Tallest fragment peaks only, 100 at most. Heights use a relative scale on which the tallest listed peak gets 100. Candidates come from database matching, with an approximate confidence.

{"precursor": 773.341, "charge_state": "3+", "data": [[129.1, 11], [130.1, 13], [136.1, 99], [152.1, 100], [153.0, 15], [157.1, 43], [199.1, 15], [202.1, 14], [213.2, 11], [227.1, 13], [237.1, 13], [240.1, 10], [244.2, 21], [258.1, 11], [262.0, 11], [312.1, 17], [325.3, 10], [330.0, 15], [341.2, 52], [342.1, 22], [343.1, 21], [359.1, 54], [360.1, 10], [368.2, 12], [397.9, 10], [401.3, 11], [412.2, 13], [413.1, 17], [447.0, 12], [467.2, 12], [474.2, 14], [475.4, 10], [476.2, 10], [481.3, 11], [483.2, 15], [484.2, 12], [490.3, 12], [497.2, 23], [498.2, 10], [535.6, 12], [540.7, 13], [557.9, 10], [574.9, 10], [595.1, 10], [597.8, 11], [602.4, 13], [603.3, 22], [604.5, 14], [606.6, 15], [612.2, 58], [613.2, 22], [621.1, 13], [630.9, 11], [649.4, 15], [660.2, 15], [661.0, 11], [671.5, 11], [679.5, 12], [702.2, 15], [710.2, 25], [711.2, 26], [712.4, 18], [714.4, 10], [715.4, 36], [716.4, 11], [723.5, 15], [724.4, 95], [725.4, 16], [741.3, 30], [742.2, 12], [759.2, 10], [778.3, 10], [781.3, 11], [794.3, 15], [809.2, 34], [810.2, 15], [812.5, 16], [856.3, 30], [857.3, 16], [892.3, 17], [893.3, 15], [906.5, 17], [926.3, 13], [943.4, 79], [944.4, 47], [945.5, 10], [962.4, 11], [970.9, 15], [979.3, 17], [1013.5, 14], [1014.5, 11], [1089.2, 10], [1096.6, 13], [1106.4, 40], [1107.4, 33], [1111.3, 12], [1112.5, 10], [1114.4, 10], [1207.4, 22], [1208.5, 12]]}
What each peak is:
244.2  y2 +PK
341.2  y3 +P
497.2  y4 +R
741.3  y6 +ED
856.3  y7 +D
943.4  y8 +S
1106.4  y9 +Y
1207.4  y10 +T
710.2  b5
809.2  b6 +V
1111.3  b9 +TSN
606.6  b10(2+) +T
926.3  y8-17
412.2  b3-98
483.2  b4-98
892.3  b7-18
1114.4  b10-98
557.9  b10-98(2+)
129.1  a1 or y1-18
612.2  y5 or b5-98
979.3  b8-18 or y17-18(2+)
136.1  immonium Y
498.2  y4 iso1
742.2  y6 iso1
810.2  b6 iso1
857.3  y7 iso1
944.4  y8 iso1
1107.4  y9 iso1
1112.5  b9 iso1
1208.5  y10 iso1
Candidate sequences:
1. RWS(+79.97)AEVTSNTYSDEDRPPK (strong)
Theoretical neutral mass: 2317.0012 Da
Share of listed intensity explained: 40%
Bonds covered: 10 of 18
Source protein: ERBB receptor feedback inhibitor 1 (Errfi1, Q99JZ7)
Organism: Mus musculus

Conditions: Taxonomy: Mus musculus. Conditions of this sample: material: endothelial cells; extract: phosphopeptide enrichment, Fe-NTA. Spectra from Orbitrap Fusion Lumos. Fragment m/z values are accurate only to about 0.5.